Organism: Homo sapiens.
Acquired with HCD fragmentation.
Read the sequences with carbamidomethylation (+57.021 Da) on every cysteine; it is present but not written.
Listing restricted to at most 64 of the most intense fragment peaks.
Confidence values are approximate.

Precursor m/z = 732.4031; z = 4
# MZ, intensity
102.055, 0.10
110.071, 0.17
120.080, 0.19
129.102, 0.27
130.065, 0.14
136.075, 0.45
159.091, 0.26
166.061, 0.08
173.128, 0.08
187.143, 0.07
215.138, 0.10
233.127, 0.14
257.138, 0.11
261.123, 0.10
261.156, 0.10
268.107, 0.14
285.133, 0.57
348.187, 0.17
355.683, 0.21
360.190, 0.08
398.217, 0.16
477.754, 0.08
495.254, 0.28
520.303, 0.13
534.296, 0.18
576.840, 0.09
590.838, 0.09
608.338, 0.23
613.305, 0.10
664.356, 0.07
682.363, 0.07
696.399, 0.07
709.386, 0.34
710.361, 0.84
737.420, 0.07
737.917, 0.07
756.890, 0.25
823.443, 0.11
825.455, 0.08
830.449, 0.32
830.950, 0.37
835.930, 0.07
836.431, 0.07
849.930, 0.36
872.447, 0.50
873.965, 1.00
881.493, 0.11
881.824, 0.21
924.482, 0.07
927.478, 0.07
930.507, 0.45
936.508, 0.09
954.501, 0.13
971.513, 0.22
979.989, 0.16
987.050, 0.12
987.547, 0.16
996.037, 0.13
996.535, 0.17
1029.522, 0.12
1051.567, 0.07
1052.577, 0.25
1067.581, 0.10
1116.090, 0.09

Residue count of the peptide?
Number of residues: 25.

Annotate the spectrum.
{"y4+": 613.305, "y5+": 710.361, "y5++": 355.683, "y6+": 823.443, "y12++": 737.420, "y14++": 830.449, "y15++": 873.965, "y16++": 930.507, "y17++": 987.050, "y18++": 1051.567, "y19++": 1116.090, "y23+++": 881.493, "b2+": 285.133, "b3+": 398.217, "b7+": 825.455, "b8+": 954.501, "b8++": 477.754, "b9+": 1067.581, "b9++": 534.296, "b10++": 590.838, "b18++": 996.037, "b18+++": 664.356, "b19++": 1052.577, "a2+": 257.138, "int. PY-CO": 233.127, "int. PY": 261.123, "Imm-E": 102.055, "Imm-H": 110.071, "Imm-F": 120.080, "Imm-Y": 136.075, "y12++ iso1": 737.917, "y14++ iso1": 830.950, "y23+++ iso1": 881.824, "y17++ iso1": 987.547, "b18++ iso1": 996.535}

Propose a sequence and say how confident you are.
1. FHLGKIEELLSGENRGPILLPYQFR: 0.99
Likely co-fragmented peptide: GVLHQFSGTETNKIWPYVYTLFSNK, charge 4, m/z 733.13; its peaks: y2+ 261.156, y3+ 348.187, y4+ 495.254, y5+ 608.338, b6+ 682.363, y6+ 709.386, y7+ 872.447, y8+ 971.513